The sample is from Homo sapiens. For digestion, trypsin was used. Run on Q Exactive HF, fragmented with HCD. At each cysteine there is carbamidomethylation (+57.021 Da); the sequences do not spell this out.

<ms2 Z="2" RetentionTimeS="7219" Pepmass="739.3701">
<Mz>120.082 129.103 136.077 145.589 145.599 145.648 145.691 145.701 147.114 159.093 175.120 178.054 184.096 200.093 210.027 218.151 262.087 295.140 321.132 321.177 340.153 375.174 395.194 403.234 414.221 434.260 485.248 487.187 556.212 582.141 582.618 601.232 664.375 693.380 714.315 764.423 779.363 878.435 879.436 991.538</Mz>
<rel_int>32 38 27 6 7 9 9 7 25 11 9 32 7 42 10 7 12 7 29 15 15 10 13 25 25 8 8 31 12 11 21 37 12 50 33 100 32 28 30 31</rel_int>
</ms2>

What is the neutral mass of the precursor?
With 1.00728 as the proton mass, (m/z − 1.00728) × 2 = 1476.726 Da.

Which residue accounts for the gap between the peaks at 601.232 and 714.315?
With a residue mass of 113.084, leucine or isoleucine (L/I) matches the gap of 113.083.

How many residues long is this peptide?
Number of residues: 14.

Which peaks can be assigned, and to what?
147.114 [y1 +K], 321.177 [y3 +SS], 434.260 [y4 +L], 693.380 [y7 +GTT], 764.423 [y8 +A], 991.538 [y10 +NI], 340.153 [b3 +[Gln->pyro-Glu]-QDL], 487.187 [b4 +M[Oxidation]], 601.232 [b5 +N], 714.315 [b6 +I], 129.103 [y1-18], 375.174 [internal-LM[Oxidation]N]

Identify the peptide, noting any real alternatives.
[Gln->pyro-Glu]-QDLM[Oxidation]NIAGTTLSSK [99%]

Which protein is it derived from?
T-complex protein 1 subunit beta (CCT2, P78371), residues 157 to 170.